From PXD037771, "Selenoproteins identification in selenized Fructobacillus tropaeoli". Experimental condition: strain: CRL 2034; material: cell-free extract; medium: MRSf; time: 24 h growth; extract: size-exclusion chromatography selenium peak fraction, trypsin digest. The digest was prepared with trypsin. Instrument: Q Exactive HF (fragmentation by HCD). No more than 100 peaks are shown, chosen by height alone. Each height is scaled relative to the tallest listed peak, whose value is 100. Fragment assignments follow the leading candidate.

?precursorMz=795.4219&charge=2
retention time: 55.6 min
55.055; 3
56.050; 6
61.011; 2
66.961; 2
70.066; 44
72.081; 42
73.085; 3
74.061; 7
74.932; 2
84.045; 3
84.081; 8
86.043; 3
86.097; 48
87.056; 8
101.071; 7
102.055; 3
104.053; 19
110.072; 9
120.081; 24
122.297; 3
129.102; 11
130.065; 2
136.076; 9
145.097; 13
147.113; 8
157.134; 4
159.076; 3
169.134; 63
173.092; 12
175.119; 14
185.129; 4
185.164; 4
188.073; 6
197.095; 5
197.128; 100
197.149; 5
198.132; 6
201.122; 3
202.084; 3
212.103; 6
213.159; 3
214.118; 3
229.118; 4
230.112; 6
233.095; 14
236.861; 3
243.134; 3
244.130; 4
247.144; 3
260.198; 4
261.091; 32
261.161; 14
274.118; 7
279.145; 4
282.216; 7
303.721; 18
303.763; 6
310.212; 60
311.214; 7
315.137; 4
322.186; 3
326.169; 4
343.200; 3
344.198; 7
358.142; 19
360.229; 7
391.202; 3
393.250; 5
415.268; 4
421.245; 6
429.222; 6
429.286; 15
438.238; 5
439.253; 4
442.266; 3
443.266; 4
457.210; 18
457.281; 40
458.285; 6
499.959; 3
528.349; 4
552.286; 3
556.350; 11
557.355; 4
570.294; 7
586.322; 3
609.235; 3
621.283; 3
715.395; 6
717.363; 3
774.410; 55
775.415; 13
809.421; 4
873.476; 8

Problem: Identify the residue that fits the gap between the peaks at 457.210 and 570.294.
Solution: The separation is 113.084, consistent with leucine or isoleucine (L/I) at residue mass 113.084.

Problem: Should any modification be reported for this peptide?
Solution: No, nothing to report.

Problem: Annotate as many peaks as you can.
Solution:
175.12 → y1
774.41 → y8
873.48 → y9
261.09 → b2
358.14 → b3
457.21 → b4
570.29 → b5
717.36 → b6
552.29 → b5-H2O
233.10 → a2
310.21 → int(PVI)
326.17 → int(EPV)
344.20 → int(FVP)
360.23 → int(VIF)
439.25 → int(EPVI)
457.28 → int(PVIF)
556.35 → int(PVIFV)
70.07 → immonium P
72.08 → immonium V
74.06 → immonium T
84.05 → immonium E-H2O
86.10 → immonium L/I
102.06 → immonium E
104.05 → immonium M
120.08 → immonium F
73.09 → immonium V isotope
311.21 → int(PVI) isotope
458.29 → int(PVIF) isotope
557.36 → int(PVIFV) isotope
775.42 → y8 isotope

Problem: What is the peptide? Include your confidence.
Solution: MEPVIFVPGSSATVR - 99%

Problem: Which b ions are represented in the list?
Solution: b2, b3, b4, b5 and b6.

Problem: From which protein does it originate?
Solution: Uncharacterized conserved protein with an alpha/beta hydrolase fold (R53137_KAKDMLNK_00779, A0ABN9YUK2), residues 42 to 56 (other genes whose proteins hold it: 1).

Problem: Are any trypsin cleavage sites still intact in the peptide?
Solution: Missed cleavages: none.

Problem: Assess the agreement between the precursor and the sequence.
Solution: The theoretical m/z is 795.4214, which gives an error of +0.6 ppm.